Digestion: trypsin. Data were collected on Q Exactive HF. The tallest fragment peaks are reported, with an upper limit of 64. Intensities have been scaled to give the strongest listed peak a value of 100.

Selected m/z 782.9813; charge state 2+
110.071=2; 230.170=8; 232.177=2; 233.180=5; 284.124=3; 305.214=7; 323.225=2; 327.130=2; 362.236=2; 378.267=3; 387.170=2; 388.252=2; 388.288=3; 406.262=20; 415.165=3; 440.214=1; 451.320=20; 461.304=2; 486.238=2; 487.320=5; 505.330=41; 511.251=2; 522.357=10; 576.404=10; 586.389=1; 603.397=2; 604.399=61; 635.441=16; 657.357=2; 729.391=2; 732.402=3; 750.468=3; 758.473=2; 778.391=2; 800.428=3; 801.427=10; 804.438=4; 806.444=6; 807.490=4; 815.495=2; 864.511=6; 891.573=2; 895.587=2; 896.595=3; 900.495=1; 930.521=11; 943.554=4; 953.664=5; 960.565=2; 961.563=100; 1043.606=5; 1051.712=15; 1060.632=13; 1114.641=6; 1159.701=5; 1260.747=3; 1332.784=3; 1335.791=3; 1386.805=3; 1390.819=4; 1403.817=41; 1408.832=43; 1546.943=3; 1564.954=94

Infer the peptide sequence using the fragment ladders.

Precursor neutral mass is 1563.948 Da (m/z 782.9813, charge state 2+).

y ions, from the C-terminus, starting at water plus a proton (19.018):
y1 451.320: +432.302 = K(+304.21)
y2 522.357: +71.037 = A
y3 635.441: +113.084 = L/I
y4 750.468: +115.027 = D
y5 807.490: +57.022 = G
y6 864.511: +57.021 = G
y7 961.563: +97.052 = P
y8 1060.632: +99.069 = V
y9 1159.701: +99.069 = V
From the last y ion up to MH+: 405.25 = T with the terminal +304.21

The b series goes from the N-terminus, and its starting value is a proton (1.007):
b1 406.262: +405.255 = T with the terminal +304.21
b2 505.330: +99.068 = V
b3 604.399: +99.069 = V
b5 758.473: +154.074 = a gap (could be G + P, in either order)
b6 815.495: +57.022 = G
b7 930.521: +115.026 = D
b8 1043.606: +113.085 = L/I
b9 1114.641: +71.035 = A
Last b ion to MH+ minus water: 432.30 = K(+304.21)

Spectrum assigned to [+304.2071]-TVVPGGDLAK[+304.2071] (calc. 1563.948 Da). The masses do not tell L from I, so that choice is not read from the ladders.

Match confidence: 99%
Ions assigned: y7 (961.563); prec (1564.954); b3 (604.399); b2 (505.330); b1 (406.262); y1 (451.320); y3 (635.441); y8 (1060.632); b7 (930.521); a3 (576.404); y2 (522.357); whole tag (305.214); b9 (1114.641); y6 (864.511); b2-H2O (487.320); y9 (1159.701); b8 (1043.606); y5 (807.490); y7-H2O (943.554); y4 (750.468); a1 (378.267); int. PGGD (327.130); int. PGGDLA (511.251); b5 (758.473); b6 (815.495); int. PGGDL (440.214); b3-H2O (586.389)